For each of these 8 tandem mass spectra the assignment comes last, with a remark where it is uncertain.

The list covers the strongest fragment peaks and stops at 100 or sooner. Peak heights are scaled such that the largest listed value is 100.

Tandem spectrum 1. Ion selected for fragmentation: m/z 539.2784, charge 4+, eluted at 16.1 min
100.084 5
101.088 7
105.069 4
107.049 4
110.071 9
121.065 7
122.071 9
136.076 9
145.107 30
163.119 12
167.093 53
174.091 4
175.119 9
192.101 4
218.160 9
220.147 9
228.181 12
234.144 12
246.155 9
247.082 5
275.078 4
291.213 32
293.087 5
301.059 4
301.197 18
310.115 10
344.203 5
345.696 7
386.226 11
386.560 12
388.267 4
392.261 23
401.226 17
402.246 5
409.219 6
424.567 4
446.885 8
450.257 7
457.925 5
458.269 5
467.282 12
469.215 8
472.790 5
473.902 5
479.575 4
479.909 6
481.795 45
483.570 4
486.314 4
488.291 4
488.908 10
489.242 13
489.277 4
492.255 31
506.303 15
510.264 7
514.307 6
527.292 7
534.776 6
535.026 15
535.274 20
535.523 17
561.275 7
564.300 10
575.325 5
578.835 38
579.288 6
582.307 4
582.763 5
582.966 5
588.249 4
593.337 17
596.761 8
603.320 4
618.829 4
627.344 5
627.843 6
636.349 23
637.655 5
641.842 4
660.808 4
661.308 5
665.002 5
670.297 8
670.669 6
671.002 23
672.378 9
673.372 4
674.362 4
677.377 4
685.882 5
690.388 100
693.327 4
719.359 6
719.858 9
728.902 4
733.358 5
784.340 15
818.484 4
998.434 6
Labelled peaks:
110.071	imm H
136.076	imm Y
145.107	tag ion
218.160	a1+
246.155	b1+
275.078	internal-C[Carbamidomethyl]N
291.213	y1+
310.115	internal-DH[Carbamidomethyl]
345.696	y5++
386.226	y7+++
386.560	y7+++ isotope
392.261	y2+
409.219	b2+
424.567	y8+++
467.282	internal-H[Carbamidomethyl]K[iTRAQ4plex]
472.790	y6-H2O++
481.795	y6++
488.291	y3-H2O+
488.908	b9+++
489.242	b9+++ isotope
489.277	y3-NH3+
492.255	b3-H2O+
506.303	y3+
510.264	b3+
534.776	precursor-H2O++++
535.026	precursor-NH3++++
535.274	precursor-NH3++++ isotope
535.523	precursor-NH3++++ 2nd isotope
575.325	y4-H2O+
578.835	y7++
582.307	internal-DH[Carbamidomethyl]K[iTRAQ4plex]
588.249	b8-NH3++
593.337	y4+
596.761	b8++
627.344	y8-H2O++
627.843	y8-H2O++ isotope
636.349	y8++
670.297	b4+
672.378	y5-H2O+
685.882	y9++
690.388	y5+
784.340	b5+
998.434	b7+
Rank 1: [iTRAQ4plex]-TYTC[Carbamidomethyl]NVDH[Carbamidomethyl]K[iTRAQ4plex]PSNTK[iTRAQ4plex]
Probability: 0.90
Alternatives: -

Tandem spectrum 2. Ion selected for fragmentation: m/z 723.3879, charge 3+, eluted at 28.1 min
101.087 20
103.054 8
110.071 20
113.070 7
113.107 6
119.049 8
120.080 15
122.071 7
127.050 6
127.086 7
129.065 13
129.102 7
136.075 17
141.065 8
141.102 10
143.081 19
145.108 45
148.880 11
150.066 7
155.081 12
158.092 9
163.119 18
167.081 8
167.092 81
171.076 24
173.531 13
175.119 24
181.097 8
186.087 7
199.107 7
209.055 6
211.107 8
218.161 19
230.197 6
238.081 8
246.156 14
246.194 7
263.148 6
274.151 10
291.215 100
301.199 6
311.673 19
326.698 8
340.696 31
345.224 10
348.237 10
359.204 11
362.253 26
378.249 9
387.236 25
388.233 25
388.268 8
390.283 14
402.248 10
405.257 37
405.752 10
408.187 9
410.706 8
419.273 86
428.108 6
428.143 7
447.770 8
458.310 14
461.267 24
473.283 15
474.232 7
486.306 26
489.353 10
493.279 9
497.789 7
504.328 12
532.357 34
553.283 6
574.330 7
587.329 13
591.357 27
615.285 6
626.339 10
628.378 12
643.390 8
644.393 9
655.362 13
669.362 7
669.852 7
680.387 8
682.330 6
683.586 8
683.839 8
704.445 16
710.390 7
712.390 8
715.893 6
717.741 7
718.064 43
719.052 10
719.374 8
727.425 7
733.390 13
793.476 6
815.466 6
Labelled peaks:
110.071	imm H
145.108	tag ion
246.156	a1+
274.151	b1+
291.215	y1+
340.696	b4++
345.224	y2-NH3+
362.253	y2+
387.236	b2+
388.233	b5-H2O++
402.248	y3-NH3+
419.273	y3+
458.310	a3+
461.267	b6++
486.306	b3+
532.357	y4+
643.390	y5-NH3+
680.387	b4+
Rank 1: [iTRAQ4plex]-EIVH[Carbamidomethyl]IQAGQC[Carbamidomethyl]GNQIGAK[iTRAQ4plex]
Probability: 0.45
Alternatives: [iTRAQ4plex]-EIVH[Carbamidomethyl]LQAGQC[Carbamidomethyl]GNQIGAK[iTRAQ4plex] 0.45
The I/L forms fit the peaks equally well.

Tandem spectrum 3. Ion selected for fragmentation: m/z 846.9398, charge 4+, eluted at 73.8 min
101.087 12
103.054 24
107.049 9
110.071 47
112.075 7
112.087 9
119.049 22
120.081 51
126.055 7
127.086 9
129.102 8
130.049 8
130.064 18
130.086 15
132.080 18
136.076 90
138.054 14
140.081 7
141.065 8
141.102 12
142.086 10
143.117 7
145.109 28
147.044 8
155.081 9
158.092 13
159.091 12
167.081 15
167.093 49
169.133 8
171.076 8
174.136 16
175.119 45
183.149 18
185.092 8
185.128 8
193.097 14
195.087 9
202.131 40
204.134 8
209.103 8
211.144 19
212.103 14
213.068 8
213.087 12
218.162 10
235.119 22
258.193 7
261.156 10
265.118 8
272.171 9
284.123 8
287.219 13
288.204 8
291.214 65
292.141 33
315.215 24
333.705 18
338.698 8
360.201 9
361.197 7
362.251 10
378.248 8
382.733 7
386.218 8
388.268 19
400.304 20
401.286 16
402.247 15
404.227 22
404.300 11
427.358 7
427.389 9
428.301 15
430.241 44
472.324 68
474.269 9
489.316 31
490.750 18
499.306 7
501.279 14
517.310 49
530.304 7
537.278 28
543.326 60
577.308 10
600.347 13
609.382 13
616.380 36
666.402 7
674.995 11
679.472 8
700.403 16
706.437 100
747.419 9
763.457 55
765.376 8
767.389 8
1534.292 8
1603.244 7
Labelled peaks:
110.071	imm H
112.087	imm R-NH3
136.076	imm Y
145.109	tag ion
158.092	y1-NH3+
175.119	y1+
218.162	a1+
288.204	y2+
333.705	y5++
386.218	b3-H2O+
401.286	y3+
404.227	b3+
472.324	y4+
489.316	a4+
517.310	b4+
616.380	b5+
666.402	y5+
747.419	b6+
763.457	y6+
Rank 1: [iTRAQ4plex]-TTGIVMDSGDGVTHTVPIYEGYALPH[Carbamidomethyl]AILR
Probability: 0.20
Alternatives: [iTRAQ4plex]-TTGIVMDSGDGVTH[Carbamidomethyl]TVPIYEGYALPHAILR 0.10; other 0.70
The site of the modification is ambiguous.

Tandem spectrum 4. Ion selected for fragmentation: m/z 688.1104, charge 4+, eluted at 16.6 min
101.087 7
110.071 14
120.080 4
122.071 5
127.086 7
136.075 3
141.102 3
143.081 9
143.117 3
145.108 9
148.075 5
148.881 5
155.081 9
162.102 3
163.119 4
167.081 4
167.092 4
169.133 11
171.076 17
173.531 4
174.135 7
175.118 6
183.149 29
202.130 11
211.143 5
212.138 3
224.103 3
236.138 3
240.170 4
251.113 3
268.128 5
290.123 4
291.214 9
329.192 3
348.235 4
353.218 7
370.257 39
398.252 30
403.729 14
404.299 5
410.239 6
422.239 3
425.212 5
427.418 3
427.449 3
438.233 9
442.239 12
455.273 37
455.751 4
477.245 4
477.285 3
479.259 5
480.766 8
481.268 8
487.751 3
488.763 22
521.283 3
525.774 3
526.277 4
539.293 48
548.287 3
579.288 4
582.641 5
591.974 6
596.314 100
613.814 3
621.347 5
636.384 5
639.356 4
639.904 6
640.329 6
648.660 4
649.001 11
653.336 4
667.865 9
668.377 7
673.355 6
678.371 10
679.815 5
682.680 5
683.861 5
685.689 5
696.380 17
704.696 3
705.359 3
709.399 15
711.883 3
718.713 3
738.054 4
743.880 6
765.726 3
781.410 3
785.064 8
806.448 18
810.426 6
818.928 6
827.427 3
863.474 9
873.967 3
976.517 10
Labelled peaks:
110.071	imm H
127.086	internal-GP-CO
143.081	internal-P[Oxidation]G-CO
145.108	tag ion
155.081	internal-GP
171.076	internal-P[Oxidation]G
174.135	a1+
175.118	y1+
183.149	internal-PI-CO
202.130	b1+
211.143	internal-PI
251.113	internal-HP[Oxidation]
268.128	internal-P[Oxidation]GP
329.192	y3+
370.257	a3+
398.252	b3+
403.729	y8++
425.212	y4-NH3+
438.233	internal-PVGPS
442.239	y4+
455.273	b4+
488.763	y10++
539.293	y5+
579.288	y6-NH3+
591.974	b17+++
596.314	y6+
621.347	b6-H2O+
639.356	b6+
648.660	b19+++
667.865	b12++
678.371	b7-H2O+
683.861	precursor-NH3++++
696.380	b7+
709.399	y7+
718.713	b21+++
765.726	y23+++
781.410	b15-H2O++
806.448	y8+
818.928	b16++
863.474	y9+
976.517	y10+
Rank 1: [iTRAQ4plex]-GPVGPSGPPGK[iTRAQ4plex]DGTSGHP[Oxidation]GPIGPP[Oxidation]GPR
Probability: 0.90
Alternatives: -

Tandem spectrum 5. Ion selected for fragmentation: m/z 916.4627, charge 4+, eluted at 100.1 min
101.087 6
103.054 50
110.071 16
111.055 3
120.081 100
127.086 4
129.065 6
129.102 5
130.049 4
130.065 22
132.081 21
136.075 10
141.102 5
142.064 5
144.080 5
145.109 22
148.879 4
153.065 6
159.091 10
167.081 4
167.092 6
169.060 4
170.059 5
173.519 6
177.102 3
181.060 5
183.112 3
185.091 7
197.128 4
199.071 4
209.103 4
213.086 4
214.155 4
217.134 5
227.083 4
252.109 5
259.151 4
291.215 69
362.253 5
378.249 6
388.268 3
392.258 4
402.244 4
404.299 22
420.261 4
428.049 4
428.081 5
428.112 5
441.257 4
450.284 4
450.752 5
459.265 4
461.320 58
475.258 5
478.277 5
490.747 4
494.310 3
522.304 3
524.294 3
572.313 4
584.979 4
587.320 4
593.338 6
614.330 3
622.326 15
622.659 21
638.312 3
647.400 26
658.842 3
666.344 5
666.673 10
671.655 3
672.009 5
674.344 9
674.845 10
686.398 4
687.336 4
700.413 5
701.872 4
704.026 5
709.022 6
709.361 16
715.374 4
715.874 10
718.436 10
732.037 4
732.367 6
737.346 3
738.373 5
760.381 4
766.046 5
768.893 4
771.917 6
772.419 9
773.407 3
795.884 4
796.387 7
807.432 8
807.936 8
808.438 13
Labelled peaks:
110.071	imm H
145.109	tag ion
159.091	imm W
259.151	b1+
291.215	y1+
404.299	y2+
441.257	b3-H2O+
459.265	b3+
461.320	y3+
587.320	b4+
622.326	b15+++
622.659	b15+++ isotope
647.400	y4+
674.845	y11++
700.413	b5+
715.374	b11++
715.874	b11++ isotope
718.436	y5+
760.381	y13-NH3++
768.893	y13++
771.917	b12++
772.419	b12++ isotope
807.432	b13++
807.936	b13++ isotope
808.438	b13++ 2nd isotope
Rank 1: [iTRAQ4plex]-NLSQILSDREEIAHNMQSTLDDATDAWGIK[iTRAQ4plex] with an M+3 precursor
Probability: 0.95
Alternatives: -

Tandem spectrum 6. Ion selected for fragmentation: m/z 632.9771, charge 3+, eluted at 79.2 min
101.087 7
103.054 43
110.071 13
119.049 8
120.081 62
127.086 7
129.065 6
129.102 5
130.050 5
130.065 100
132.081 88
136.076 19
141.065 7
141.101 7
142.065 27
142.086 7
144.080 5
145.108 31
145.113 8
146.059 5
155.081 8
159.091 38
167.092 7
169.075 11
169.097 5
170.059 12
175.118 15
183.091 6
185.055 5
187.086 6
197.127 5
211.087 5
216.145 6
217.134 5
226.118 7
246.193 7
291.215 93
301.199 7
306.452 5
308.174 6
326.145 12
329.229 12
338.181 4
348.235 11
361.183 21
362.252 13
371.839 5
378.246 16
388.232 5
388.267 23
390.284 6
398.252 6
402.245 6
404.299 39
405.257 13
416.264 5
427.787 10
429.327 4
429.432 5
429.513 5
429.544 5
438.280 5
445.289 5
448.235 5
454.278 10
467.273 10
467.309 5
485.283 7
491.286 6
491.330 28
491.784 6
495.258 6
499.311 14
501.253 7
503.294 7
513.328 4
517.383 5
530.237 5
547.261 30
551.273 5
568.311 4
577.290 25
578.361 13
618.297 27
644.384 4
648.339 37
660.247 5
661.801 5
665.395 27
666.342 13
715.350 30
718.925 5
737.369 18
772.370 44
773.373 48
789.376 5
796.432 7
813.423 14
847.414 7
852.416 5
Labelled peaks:
136.076	imm Y
145.108	tag ion
159.091	imm W
175.118	y1+
226.118	internal-GPA
308.174	b1+
361.183	y3+
530.237	y4-NH3+
547.261	y4+
577.290	b3-H2O+
618.297	y5+
666.342	b4+
715.350	y6+
737.369	b5+
772.370	y7+
773.373	y7+ isotope
Rank 1: [iTRAQ4plex]-YWTAANSWGPAWGER with an M+1 precursor
Probability: 0.85
Alternatives: other 0.15

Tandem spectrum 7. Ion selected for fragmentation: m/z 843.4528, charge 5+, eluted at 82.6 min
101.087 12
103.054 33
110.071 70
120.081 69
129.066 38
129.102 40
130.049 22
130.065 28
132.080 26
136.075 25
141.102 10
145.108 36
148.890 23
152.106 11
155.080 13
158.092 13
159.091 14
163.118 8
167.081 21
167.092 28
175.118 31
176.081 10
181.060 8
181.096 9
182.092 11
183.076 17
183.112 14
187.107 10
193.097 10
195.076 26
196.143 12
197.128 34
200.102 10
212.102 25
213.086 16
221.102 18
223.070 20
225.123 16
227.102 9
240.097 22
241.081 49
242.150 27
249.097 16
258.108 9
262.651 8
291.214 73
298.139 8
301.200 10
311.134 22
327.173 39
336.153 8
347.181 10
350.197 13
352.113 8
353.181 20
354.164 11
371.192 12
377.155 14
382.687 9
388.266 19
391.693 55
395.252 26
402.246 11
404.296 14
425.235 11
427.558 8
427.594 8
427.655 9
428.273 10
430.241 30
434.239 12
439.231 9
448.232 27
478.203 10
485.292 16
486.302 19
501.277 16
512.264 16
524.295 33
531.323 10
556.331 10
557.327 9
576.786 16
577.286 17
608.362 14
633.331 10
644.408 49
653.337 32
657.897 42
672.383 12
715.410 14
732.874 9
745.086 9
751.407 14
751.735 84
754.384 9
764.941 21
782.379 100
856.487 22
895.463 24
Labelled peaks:
110.071	imm H
145.108	tag ion
158.092	y1-NH3+
175.118	y1+
262.651	b3++
327.173	b4++
353.181	internal-EIQ-H2O
371.192	internal-EIQ
382.687	b5-H2O++
391.693	b5++
395.252	b2+
439.231	b6-H2O++
448.232	b6++
512.264	b7++
524.295	b3+
531.323	y5+
556.331	y9-NH3++
576.786	b8++
577.286	b8++ isotope
608.362	y10++
633.331	b9++
644.408	y6+
653.337	b4+
657.897	y11++
715.410	y12++
732.874	b11++
754.384	a5+
764.941	y13++
782.379	b5+
856.487	y8+
895.463	b6+
Rank 1: [iTRAQ4plex]-LHEEEIQELQAQIQEQHVQIDVDVSK[iTRAQ4plex]PDLTAALR with an M+2 precursor
Probability: 0.95
Alternatives: -

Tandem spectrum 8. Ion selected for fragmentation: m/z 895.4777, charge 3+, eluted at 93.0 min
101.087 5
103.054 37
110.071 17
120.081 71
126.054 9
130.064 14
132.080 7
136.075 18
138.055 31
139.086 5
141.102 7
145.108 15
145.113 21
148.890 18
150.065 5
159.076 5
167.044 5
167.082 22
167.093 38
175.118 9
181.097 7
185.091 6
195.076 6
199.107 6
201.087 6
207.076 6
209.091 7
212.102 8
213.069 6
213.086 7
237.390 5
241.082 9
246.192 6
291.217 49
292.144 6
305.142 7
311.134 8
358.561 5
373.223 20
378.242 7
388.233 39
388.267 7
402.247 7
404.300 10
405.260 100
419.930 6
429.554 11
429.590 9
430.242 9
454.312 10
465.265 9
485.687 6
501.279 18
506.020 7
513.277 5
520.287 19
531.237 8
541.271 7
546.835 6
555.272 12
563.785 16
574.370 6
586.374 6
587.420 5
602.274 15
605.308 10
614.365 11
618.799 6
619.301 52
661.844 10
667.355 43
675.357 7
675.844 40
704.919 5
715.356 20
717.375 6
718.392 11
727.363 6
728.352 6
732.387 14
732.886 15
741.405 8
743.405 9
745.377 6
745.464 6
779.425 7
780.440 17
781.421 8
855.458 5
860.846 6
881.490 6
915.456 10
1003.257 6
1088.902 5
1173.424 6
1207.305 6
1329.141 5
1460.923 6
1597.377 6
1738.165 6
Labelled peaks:
110.071	imm H
120.081	imm F
201.087	internal-EA
291.217	y1+
373.223	b2+
388.233	y2-NH3+
405.260	y2+
501.279	b3+
520.287	y3+
555.272	b8++
614.365	b4+
619.301	b9++
667.355	y4+
675.844	b10++
732.387	b11++
732.886	b11++ isotope
743.405	b5+
780.440	y5+
915.456	b7+
Rank 1: [iTRAQ4plex]-IDQLEGDH[Carbamidomethyl]QLIQEALIFDNK[iTRAQ4plex]
Probability: 0.75
Alternatives: other 0.25

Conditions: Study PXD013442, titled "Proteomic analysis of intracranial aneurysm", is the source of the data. The sample material stems from Homo sapiens. Experimental condition: material: brain vessel tissue; groups in itraq mix: control and three intracranial aneurysm subgroups (pooled). The protease used was trypsin. Fragmentation was carried out by HCD, with LTQ Orbitrap as the instrument.